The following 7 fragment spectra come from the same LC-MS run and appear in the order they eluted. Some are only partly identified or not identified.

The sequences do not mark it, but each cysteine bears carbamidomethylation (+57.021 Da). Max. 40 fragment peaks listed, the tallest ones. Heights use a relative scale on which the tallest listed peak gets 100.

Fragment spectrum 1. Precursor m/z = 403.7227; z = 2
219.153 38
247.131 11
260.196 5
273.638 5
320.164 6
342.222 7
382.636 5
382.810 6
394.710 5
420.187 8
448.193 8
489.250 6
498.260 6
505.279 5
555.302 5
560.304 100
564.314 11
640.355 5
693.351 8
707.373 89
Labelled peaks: 260.196 y(2), 560.304 y(5), 707.373 y(6), 219.153 a(2)
Sequence: VFGNEIK, moderate
Neutral mass: 805.431 Da

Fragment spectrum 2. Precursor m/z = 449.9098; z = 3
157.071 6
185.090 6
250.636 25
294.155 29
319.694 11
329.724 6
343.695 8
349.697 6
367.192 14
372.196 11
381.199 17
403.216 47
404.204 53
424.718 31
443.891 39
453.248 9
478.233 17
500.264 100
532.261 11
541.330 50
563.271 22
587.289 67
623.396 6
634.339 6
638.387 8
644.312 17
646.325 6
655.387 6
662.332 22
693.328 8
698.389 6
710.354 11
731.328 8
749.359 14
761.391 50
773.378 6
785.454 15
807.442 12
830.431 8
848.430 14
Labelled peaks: no ion series assigned
Sequence: no reliable match
Neutral mass: 1346.708 Da

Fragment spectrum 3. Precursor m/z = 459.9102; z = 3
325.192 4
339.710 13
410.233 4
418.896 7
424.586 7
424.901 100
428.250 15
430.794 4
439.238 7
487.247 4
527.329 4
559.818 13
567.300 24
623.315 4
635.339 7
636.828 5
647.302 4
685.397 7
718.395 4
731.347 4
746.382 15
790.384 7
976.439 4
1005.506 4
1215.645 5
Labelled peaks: no ion series assigned
Sequence: not identified
Neutral mass: 1376.709 Da

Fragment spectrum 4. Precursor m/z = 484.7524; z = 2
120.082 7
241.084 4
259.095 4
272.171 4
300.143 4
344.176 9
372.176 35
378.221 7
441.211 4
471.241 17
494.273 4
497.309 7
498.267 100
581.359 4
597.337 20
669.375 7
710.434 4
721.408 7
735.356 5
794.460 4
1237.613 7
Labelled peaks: no ion series assigned
Sequence: not identified
Neutral mass: 967.490 Da

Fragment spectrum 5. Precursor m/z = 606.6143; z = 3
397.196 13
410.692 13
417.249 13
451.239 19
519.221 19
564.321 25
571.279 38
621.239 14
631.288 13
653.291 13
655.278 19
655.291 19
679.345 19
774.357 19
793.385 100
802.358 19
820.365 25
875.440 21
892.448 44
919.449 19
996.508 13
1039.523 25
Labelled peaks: no ion series assigned
Sequence: no peptide assigned
Neutral mass: 1816.821 Da

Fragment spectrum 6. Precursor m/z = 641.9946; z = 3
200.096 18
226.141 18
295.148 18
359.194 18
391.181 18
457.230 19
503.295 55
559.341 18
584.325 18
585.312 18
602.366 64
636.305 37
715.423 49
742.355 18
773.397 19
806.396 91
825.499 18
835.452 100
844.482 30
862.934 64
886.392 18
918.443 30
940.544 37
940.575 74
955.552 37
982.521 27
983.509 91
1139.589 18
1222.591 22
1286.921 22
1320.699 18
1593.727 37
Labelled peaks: no ion series assigned
Sequence: no peptide assigned
Neutral mass: 1922.962 Da

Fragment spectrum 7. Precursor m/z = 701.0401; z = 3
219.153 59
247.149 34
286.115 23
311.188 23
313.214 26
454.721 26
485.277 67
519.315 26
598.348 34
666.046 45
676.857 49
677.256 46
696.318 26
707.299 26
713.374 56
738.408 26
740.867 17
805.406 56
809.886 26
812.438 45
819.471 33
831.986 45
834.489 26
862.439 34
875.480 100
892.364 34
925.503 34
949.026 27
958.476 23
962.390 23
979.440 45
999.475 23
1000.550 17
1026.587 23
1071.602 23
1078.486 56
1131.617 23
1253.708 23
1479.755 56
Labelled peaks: no ion series assigned
Sequence: no confident match
Neutral mass: 2100.098 Da

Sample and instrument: This sample is of Mus musculus origin. Sample conditions: time: adult. Protein cleavage by trypsin. The data come from TripleTOF 5600.